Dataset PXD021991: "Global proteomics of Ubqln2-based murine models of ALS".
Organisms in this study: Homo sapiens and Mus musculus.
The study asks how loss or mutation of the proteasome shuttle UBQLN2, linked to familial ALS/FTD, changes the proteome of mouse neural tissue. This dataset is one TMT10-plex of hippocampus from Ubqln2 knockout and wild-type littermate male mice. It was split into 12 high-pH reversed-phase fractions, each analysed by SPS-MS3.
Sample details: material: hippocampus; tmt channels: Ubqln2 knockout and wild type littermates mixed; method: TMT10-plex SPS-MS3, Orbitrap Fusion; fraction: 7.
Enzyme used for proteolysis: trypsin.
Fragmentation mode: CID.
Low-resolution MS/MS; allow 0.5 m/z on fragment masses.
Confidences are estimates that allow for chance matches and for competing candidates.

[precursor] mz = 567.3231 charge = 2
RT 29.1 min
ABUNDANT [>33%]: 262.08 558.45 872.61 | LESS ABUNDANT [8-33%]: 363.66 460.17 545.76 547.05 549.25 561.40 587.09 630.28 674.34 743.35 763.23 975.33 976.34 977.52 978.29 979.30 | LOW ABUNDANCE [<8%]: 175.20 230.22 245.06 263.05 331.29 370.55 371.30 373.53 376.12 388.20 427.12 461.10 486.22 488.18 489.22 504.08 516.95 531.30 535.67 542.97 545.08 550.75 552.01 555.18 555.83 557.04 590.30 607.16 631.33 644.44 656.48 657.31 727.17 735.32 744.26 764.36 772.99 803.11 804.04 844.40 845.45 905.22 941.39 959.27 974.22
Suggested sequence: (tmt)-TEVAIESR
ID confidence: 95%
Close rivals: n/a
Modifications: a TMT 6/10/11-plex tag on the N-terminus
Molecular formula: C45[13C]4H85N12[15N]O17
Monoisotopic mass: 1132.6291 Da
Precursor error: +2.3 ppm
Matched intensity: 55%
Protein match: tRNA-dihydrouridine(47) synthase [NAD(P)(+)]-like (Dus3l, Q91XI1)
Location: 77-84
Taxon: Mus musculus
Observed mass: 1132.632 Da
Assigned peaks:
175.20  y1+
262.08  y2+
674.34  y6+
331.29  b1+
460.17  b2+
630.28  b4+
743.35  b5+
872.61  b6+
245.06  y2-NH3+
486.22  y4-H2O+
657.31  y6-NH3+
941.39  b7-H2O+
531.30  a3+
844.40  a6+
558.45  parent-H2O++
461.10  b2+ iso1
631.33  b4+ iso1
744.26  b5+ iso1